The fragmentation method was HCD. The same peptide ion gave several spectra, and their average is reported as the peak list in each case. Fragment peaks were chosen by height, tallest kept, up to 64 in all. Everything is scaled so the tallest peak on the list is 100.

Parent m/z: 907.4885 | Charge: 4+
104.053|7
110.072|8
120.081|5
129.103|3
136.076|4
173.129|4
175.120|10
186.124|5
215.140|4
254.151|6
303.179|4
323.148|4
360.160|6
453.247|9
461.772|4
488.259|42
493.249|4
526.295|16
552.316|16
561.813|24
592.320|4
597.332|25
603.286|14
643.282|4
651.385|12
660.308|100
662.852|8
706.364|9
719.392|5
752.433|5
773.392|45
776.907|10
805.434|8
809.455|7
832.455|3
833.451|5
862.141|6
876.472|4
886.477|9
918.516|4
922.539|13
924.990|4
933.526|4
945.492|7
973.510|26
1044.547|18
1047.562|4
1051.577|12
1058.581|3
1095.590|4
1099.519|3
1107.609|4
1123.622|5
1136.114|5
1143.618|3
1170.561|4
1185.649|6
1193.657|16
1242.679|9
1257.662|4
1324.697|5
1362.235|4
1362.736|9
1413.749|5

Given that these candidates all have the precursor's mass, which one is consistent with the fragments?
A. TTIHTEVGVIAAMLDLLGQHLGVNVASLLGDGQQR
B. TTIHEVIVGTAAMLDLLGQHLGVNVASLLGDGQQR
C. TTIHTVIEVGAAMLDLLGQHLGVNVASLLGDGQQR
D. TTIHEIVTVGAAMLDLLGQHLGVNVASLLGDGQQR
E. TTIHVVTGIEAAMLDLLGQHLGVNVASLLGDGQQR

(E)
The b and y ions that match come to 31 for A, 31 for B, 31 for C, 31 for D and 36 for E.

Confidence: 99%
Annotation: 660.308 (y6); 773.392 (y7); 488.259 (y4); 973.510 (y9); 597.332 (b12++); 561.813 (b11++); 1044.547 (y10); 1193.657 (b12); 552.316 (b5); 526.295 (b10++); 603.286 (y5); 922.539 (b9); 1051.577 (b10); 651.385 (b6); 776.907 (b15++); 175.120 (y1); 453.247 (b4); 886.477 (y8); 1242.679 (b24++); 1362.736 (b27-NH3++); 662.852 (b13++); 110.072 (H immonium); 104.053 (M immonium); 809.455 (b8); 360.160 (int. MLD); 1185.649 (b23++); 1136.114 (b22++); 752.433 (b7); 719.392 (b14++); 1324.697 (b13); 1413.749 (y14); 833.451 (b16++); 1095.590 (y21++); 643.282 (y6-NH3); 1257.662 (y12); 924.990 (y18++); 303.179 (y2); 1362.235 (b27-H2O++); 461.772 (b9++); 323.148 (int. GQH); 215.140 (int. TI); 1107.609 (b21++); 1143.618 (y11); 832.455 (y16++)